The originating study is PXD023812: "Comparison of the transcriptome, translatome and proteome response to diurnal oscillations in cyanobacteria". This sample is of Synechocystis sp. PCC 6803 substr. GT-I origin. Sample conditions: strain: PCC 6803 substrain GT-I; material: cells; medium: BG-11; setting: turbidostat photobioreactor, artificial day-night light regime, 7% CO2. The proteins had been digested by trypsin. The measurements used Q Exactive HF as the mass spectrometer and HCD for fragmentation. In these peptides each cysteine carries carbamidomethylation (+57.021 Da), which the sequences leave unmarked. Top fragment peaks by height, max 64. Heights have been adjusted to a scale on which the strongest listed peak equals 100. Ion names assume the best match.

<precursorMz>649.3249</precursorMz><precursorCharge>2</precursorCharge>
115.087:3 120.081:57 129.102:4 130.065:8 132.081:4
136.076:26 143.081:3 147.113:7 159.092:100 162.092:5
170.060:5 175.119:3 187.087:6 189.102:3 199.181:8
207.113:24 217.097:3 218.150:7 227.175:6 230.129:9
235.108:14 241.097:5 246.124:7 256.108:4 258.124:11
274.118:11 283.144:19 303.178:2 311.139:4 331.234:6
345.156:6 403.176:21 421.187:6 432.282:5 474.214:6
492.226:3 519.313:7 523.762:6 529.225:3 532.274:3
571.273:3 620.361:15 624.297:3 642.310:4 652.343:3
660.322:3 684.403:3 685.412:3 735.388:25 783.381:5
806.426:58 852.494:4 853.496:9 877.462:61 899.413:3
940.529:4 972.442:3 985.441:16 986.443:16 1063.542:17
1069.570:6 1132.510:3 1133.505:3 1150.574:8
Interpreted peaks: 147.11 [y1], 218.15 [y2], 331.23 [y3], 432.28 [y4], 519.31 [y5], 620.36 [y6], 735.39 [y7], 806.43 [y8], 877.46 [y9], 1063.54 [y10], 532.27 [y10 2+], 1150.57 [y11], 235.11 [b2], 421.19 [b3], 492.23 [b4], 129.10 [y1-H2O], 523.76 [y10-NH3 2+], 217.10 [b2-H2O], 403.18 [b3-H2O], 474.21 [b4-H2O], 207.11 [a2], 115.09 [AA-CO internal], 143.08 [AA internal], 230.13 [WA-CO internal], 246.12 [SW-CO internal], 256.11 [SW-H2O internal], 258.12 [WA internal], 274.12 [SW internal], 345.16 [SWA internal], 120.08 [immonium F], 159.09 [immonium W]
Proposed peptides:
#1 FSWAADTSTLAK | 0.99
Mods: none
Calculated monoisotopic mass: 1296.6350 Da
Precursor mass error: +0.2 ppm
Share of listed intensity explained: 72%
Bonds covered: 11 of 11
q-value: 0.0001
Protein's organism: Synechocystis sp.
Measured neutral mass: 1296.635 Da
Order not shown by the fragments: none